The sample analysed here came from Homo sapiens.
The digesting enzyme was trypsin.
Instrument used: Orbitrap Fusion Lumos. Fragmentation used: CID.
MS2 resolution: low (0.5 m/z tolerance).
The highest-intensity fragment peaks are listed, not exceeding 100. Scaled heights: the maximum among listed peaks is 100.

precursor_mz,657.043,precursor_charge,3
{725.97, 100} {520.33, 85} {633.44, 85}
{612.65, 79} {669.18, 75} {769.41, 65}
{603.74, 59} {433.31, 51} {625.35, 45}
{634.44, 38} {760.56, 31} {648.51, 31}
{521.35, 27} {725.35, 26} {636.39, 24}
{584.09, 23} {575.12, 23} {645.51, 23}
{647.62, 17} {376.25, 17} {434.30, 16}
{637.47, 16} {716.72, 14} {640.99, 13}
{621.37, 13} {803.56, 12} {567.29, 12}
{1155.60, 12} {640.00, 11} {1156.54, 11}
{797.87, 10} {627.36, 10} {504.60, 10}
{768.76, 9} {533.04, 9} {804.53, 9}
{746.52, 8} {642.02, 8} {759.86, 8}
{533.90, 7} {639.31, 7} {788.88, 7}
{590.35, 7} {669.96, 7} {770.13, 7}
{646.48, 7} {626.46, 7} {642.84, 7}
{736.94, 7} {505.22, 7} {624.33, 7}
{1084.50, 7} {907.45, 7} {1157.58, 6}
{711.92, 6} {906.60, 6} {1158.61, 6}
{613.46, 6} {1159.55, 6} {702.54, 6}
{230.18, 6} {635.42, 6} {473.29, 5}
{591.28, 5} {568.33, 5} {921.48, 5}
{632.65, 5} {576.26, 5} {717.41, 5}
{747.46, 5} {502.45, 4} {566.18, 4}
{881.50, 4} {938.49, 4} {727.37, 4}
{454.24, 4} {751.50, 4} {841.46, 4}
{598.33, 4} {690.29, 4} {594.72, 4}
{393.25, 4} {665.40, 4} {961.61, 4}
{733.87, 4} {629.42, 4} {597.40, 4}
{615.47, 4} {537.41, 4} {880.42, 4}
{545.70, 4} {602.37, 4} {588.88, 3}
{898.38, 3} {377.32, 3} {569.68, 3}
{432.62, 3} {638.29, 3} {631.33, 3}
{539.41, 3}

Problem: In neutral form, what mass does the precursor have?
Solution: With 1.00728 as the proton mass, (m/z − 1.00728) × 3 = 1968.107 Da.

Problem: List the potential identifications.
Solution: (tmt)-SHLSPEQGTGIISGK(tmt) (very strong)

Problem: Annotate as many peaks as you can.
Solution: y1 376.25, y2 433.31, y3 520.33, y4 633.44, y5 746.52, y6 803.56, y8 961.61, b2 454.24, b3 567.29, b5 751.50, b6 880.42, b7++ 504.60, b9++ 584.09, b10++ 612.65, b11++ 669.18, b12++ 725.35, b13++ 769.41, b14++ 797.87, b4-H2O 636.39, a3 539.41, y1 M+1 377.32, y2 M+1 434.30, y3 M+1 521.35, b3 M+1 568.33, y4 M+1 634.44, y5 M+1 747.46

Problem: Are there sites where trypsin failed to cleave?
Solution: No, none.

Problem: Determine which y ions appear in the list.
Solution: y1, y2, y3, y4, y5, y6 and y8.

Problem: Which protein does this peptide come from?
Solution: Zinc finger and BTB domain-containing protein 8A (ZBTB8A, Q96BR9), residues 164 to 178.